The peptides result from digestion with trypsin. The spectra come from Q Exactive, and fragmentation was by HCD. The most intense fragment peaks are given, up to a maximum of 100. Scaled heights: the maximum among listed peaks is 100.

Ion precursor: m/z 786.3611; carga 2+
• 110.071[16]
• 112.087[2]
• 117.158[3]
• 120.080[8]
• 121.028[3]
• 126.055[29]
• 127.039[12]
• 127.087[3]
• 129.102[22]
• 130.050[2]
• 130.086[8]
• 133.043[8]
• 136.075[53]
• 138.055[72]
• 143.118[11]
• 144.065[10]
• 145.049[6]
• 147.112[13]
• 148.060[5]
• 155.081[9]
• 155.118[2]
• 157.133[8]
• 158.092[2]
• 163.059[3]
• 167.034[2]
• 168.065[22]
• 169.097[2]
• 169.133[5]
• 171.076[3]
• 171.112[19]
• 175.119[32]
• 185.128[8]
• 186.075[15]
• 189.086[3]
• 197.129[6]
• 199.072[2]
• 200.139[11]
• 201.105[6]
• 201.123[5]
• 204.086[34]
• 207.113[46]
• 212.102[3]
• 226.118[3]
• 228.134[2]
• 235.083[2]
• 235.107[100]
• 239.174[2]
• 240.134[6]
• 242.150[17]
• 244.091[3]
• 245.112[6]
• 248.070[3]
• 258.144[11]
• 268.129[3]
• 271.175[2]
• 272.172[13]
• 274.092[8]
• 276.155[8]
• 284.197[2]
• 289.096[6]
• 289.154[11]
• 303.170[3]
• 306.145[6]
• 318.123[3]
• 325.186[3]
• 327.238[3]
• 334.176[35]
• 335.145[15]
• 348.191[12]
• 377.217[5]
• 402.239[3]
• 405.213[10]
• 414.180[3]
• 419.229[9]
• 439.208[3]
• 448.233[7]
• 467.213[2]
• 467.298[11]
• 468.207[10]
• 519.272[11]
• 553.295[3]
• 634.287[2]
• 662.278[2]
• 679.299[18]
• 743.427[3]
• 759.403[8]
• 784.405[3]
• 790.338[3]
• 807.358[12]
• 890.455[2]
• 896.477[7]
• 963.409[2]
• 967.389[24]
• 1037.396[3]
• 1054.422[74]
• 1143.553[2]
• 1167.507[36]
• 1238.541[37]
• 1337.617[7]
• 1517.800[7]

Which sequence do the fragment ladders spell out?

Converting the precursor at m/z 786.3611 (2+) to neutral mass gives 1570.708 Da.

y ladder from the C-terminus, baseline water + proton = 19.018:
y1 175.119: +156.101 = R
y2 335.145: +160.026 = C(+57.02)
y3 448.233: +113.088 = L/I
y4 519.272: +71.039 = A
y5 679.299: +160.027 = C(+57.02)
y6 807.358: +128.059 = Q
y7 967.389: +160.031 = C(+57.02)
y8 1054.422: +87.033 = S
y9 1167.507: +113.085 = L/I
y10 1238.541: +71.034 = A
y11 1337.617: +99.076 = V
From the final y ion to the full peptide (MH+): 234.10 = a gap consistent with A + Y, or F + S, or H + P

The b ladder begins at 1.007 (a proton) and is read from the N-terminus:
b2 235.107: +234.100 = a gap consistent with A + Y, or F + S, or H + P
b3 334.176: +99.069 = V
b4 405.213: +71.037 = A

That gives <234.100>VALSC(cam)QC(cam)ALC(cam)R; these steps do not settle the rest. Mass does not tell L from I, so L stands for either.

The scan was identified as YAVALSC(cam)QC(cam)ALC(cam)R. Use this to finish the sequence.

YA weighs 234.100, for the gap of 234.100.
Its calculated mass is 1570.705 Da, and the precursor gives 1570.708.

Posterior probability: 0.99
Peak identities: 175.119 is y(1) | 335.145 is y(2) | 448.233 is y(3) | 519.272 is y(4) | 679.299 is y(5) | 807.358 is y(6) | 967.389 is y(7) | 1054.422 is y(8) | 1167.507 is y(9) | 1238.541 is y(10) | 1337.617 is y(11) | 235.107 is b(2) | 334.176 is b(3) | 405.213 is b(4) | 158.092 is y(1)-NH3 | 318.123 is y(2)-NH3 | 662.278 is y(5)-NH3 | 790.338 is y(6)-NH3 | 1037.396 is y(8)-NH3 | 207.113 is a(2) | 377.217 is a(4) | 143.118 is internal-AV-CO | 157.133 is internal-AL-CO | 171.112 is internal-AV | 185.128 is internal-AL | 201.123 is internal-LS | 242.150 is internal-AVA | 248.070 is internal-SC(cam) | 284.197 is internal-VAL | 289.096 is internal-C(cam)Q | 112.087 is R-NH3 immonium | 133.043 is C(cam) immonium | 136.075 is Y immonium